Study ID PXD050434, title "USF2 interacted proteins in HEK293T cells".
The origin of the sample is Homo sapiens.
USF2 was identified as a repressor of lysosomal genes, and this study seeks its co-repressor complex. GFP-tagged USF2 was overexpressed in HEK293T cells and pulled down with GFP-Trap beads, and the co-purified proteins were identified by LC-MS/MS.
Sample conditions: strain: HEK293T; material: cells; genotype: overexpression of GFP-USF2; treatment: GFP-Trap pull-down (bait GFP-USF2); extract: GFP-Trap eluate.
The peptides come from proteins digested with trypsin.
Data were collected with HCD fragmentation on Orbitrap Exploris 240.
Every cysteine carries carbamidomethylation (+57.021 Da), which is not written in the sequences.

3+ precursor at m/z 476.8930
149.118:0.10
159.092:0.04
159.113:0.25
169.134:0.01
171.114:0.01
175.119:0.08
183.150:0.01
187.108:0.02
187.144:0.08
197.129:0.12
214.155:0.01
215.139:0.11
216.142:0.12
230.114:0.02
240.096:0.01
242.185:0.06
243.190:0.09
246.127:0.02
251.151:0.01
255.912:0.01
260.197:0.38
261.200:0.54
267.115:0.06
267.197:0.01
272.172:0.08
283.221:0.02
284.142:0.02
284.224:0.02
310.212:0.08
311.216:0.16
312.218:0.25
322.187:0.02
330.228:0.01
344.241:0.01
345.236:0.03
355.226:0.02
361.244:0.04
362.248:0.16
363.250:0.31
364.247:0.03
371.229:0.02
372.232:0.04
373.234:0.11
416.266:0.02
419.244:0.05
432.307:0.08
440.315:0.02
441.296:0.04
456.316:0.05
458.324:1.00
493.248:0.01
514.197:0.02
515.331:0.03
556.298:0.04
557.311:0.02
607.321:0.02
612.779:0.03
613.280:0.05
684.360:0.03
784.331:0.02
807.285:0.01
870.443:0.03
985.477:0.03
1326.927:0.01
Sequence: SVQEDWQHFPR - 0.90
Modifications: none | Formula: C64H89N19O19 | Calculated mass: 1427.6582 Da
Marked peaks:
m/z 175.119: y1
m/z 272.172: y2
m/z 419.244: y3
m/z 556.298: y4
m/z 684.360: y5
m/z 870.443: y6
m/z 985.477: y7
m/z 187.108: b2
m/z 612.779: y9-H2O(2+)
m/z 613.280: y9-NH3(2+)
m/z 159.113: a2
m/z 159.092: W immonium